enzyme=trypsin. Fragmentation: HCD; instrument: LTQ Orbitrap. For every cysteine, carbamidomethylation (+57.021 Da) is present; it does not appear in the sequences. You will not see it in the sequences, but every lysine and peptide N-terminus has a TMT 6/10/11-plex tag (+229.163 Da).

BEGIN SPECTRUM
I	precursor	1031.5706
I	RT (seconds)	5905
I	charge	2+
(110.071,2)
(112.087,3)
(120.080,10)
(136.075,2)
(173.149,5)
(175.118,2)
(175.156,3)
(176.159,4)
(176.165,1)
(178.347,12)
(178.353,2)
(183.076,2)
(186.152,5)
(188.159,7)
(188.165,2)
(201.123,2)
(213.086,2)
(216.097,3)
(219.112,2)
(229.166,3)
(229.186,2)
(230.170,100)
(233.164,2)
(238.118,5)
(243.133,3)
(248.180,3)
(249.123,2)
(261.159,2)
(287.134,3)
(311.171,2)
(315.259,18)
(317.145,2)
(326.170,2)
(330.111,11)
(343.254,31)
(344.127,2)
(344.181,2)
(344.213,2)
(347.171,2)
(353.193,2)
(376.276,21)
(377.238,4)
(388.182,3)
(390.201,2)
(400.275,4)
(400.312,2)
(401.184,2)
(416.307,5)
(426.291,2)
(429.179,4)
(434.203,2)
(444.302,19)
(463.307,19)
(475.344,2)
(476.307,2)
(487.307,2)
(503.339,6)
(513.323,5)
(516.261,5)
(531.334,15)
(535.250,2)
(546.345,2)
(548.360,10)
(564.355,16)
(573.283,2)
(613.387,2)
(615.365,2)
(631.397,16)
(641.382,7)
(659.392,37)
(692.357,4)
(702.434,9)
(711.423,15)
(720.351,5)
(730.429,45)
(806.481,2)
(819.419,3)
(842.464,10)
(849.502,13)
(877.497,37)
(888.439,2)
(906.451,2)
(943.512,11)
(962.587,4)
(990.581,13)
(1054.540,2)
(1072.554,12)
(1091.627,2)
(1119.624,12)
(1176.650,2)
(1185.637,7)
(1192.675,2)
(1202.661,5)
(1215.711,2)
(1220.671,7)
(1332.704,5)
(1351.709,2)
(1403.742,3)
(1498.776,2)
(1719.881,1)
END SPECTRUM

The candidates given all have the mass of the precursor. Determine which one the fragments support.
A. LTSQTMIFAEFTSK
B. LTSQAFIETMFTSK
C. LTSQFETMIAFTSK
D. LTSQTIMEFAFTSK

LTSQAFIETMFTSK (B). Tally of matched b and y ions: 12 for A, 22 for B, 12 for C and 12 for D.

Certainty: near certain
Ions assigned: {"376.276": "y1", "463.307": "y2", "564.355": "y3", "711.423": "y4", "842.464": "y5", "943.512": "y6", "1072.554": "y7", "1185.637": "y8", "1332.704": "y9", "1403.742": "y10", "1719.881": "y13", "343.254": "b1", "444.302": "b2", "531.334": "b3", "659.392": "b4", "730.429": "b5", "877.497": "b6", "990.581": "b7", "1119.624": "b8", "1220.671": "b9", "1351.709": "b10", "1498.776": "b11", "546.345": "y3-H2O", "1054.540": "y7-H2O", "426.291": "b2-H2O", "513.323": "b3-H2O", "641.382": "b4-H2O", "1202.661": "b9-H2O", "315.259": "a1", "416.307": "a2", "503.339": "a3", "631.397": "a4", "702.434": "a5", "849.502": "a6", "962.587": "a7", "1091.627": "a8", "1192.675": "a9", "216.097": "int SQ", "219.112": "int AF", "233.164": "int FI-CO", "243.133": "int IE", "249.123": "int FT", "261.159": "int FI", "287.134": "int SQA", "317.145": "int TSQ", "326.170": "int IET-H2O", "344.181": "int IET", "347.171": "int QAF", "388.182": "int TSQA", "390.201": "int FIE", "434.203": "int SQAF", "120.080": "immonium F", "230.170": "intact tag"}